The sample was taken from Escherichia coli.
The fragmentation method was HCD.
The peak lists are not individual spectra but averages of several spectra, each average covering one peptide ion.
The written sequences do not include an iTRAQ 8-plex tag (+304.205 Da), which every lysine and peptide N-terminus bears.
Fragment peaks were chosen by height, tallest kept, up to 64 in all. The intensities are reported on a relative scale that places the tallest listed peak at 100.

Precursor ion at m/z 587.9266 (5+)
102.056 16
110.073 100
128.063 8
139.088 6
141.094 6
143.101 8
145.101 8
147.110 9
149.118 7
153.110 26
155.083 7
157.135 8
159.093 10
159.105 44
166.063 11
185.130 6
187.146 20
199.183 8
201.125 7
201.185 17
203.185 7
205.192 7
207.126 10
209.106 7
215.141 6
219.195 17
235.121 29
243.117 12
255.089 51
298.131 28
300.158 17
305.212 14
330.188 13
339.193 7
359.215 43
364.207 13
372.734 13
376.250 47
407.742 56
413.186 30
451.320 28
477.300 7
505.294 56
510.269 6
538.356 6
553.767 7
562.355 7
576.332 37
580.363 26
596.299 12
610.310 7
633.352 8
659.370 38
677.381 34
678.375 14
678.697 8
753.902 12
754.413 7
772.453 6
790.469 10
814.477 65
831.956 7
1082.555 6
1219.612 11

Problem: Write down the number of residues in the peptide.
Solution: The peptide has 20 residues.

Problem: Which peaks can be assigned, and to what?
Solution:
m/z 102.056: E immonium
m/z 110.073: H immonium
m/z 157.135: internal LA-CO
m/z 159.093: W immonium
m/z 185.130: internal LA
m/z 187.146: internal TI-CO
m/z 207.126: internal PH-CO
m/z 209.106: internal AH
m/z 215.141: internal TI
m/z 235.121: internal PH
m/z 300.158: internal LAD
m/z 305.212: tag ion
m/z 359.215: y3^2
m/z 376.250: b1
m/z 407.742: y4^2
m/z 451.320: y1
m/z 477.300: a2
m/z 505.294: b2
m/z 562.355: y2-H2O
m/z 576.332: b3
m/z 580.363: y2
m/z 659.370: b4-H2O
m/z 677.381: b4
m/z 678.375: b4 isotope
m/z 754.413: y9-H2O^2
m/z 772.453: b5-H2O
m/z 790.469: b5
m/z 814.477: y4
m/z 831.956: y10^2

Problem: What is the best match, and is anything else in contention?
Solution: AEATILADIAHQFWHIPHEK
Chance of being right: 99%

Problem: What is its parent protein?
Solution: Protein YdcF (ydcF, P34209), residues 97 to 116.

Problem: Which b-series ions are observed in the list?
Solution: b1, b2, b3, b4 and b5.